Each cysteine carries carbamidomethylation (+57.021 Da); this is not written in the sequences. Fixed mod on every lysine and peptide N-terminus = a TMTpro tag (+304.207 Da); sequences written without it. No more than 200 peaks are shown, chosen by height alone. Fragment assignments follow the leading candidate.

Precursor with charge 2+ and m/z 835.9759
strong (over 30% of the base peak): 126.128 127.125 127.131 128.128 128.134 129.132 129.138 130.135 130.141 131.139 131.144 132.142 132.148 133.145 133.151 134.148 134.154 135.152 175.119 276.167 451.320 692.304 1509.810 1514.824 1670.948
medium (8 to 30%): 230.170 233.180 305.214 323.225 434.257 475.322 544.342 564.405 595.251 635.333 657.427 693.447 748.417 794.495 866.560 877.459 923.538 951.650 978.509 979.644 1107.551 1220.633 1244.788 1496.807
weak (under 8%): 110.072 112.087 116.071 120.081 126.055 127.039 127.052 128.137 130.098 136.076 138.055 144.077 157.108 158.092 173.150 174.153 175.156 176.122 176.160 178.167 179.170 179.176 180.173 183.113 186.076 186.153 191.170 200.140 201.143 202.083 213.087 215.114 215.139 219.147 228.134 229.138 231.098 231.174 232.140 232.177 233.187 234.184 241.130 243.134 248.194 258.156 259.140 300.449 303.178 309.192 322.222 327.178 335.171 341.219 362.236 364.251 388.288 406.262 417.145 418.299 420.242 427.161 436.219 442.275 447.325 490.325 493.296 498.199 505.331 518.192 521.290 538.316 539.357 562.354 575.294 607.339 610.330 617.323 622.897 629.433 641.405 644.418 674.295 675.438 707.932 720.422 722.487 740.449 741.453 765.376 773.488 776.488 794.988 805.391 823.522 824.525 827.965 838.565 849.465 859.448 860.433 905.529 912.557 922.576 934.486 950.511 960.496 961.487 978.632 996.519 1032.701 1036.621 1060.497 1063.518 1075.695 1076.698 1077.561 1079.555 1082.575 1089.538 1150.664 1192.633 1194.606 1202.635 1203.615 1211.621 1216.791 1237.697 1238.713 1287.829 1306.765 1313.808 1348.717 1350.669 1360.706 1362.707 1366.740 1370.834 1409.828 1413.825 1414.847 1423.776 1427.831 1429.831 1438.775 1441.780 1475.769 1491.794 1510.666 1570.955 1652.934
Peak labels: 451.32 [y1 +K]; 564.41 [y2 +L]; 693.45 [y3 +E]; 794.50 [y4 +T]; 923.54 [y5 +E]; 1036.62 [y6 +L]; 1150.66 [y7 +N]; 1237.70 [y8 +S]; 434.26 [b1 +E]; 521.29 [b2 +S]; 635.33 [b3 +N]; 748.42 [b4 +L]; 877.46 [b5 +E]; 978.51 [b6 +T]; 1107.55 [b7 +E]; 1220.63 [b8 +L]; 675.44 [y3-18]; 776.49 [y4-18]; 905.53 [y5-18]; 617.32 [b3-18]; 859.45 [b5-18]; 860.43 [b5-17]; 960.50 [b6-18]; 961.49 [b6-17]; 1089.54 [b7-18]; 1203.62 [b8-17]; 406.26 [a1]; 493.30 [a2]; 607.34 [a3]; 720.42 [a4]; 849.47 [a5]; 950.51 [a6]; 1079.56 [a7]; 1192.63 [a8]; 1670.95 [precursor]; 305.21 [cleaved tag]; 126.13 [reporter]; 127.13 [reporter]; 127.13 [reporter]; 128.13 [reporter]; 128.13 [reporter]; 128.14 [reporter]; 129.13 [reporter]; 129.14 [reporter]; 130.14 [reporter]; 130.14 [reporter]; 131.14 [reporter]; 131.14 [reporter]; 132.14 [reporter]; 132.15 [reporter]; 133.15 [reporter]; 133.15 [reporter]; 134.15 [reporter]; 134.15 [reporter]; 135.15 [reporter]
Leading candidate: ESNLETELK
Certainty: 99%
Close rivals: nothing close
Elemental formula: C60[13C]14H125N13[15N]4O25 | Bonds covered: 8 of 8 | Observed mass: 1669.937 Da | Stretches of unproven order: none

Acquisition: Biological source: Homo sapiens. The proteins had been digested by trypsin. Analysis was carried out on Q Exactive HF-X. Charge deconvolution was applied to those fragments whose charge was readable.